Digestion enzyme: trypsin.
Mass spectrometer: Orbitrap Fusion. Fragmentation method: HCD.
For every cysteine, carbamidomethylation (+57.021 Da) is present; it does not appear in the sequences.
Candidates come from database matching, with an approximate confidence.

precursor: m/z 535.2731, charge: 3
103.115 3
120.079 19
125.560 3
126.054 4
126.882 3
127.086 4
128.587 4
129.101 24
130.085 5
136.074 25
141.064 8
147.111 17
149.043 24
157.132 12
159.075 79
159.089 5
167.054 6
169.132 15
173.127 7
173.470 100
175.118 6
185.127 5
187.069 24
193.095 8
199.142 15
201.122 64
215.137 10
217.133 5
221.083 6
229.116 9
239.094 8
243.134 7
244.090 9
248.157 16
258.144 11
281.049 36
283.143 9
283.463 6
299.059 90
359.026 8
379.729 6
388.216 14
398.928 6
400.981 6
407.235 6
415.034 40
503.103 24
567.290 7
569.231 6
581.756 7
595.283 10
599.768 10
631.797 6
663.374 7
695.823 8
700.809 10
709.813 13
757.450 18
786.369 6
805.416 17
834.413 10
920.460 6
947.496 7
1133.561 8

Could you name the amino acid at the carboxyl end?
K, lysine.

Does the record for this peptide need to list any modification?
No.

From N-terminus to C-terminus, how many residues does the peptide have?
14 residues in total.

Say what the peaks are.
129.101: y1-18, 130.085: y1-17, 147.111: y1, 201.122: a2, 229.116: b2, 248.157: y2, 631.797: y11^2+, 834.413: y7, 947.496: y8, 1133.561: y10

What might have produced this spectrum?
{"DIIEDAIDDKLDTK": "very high"}

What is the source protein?
Syntaxin-binding protein 1 (ROHU_029393, A0A498LXI8), residues 487 to 500 (other genes whose proteins hold it: 1).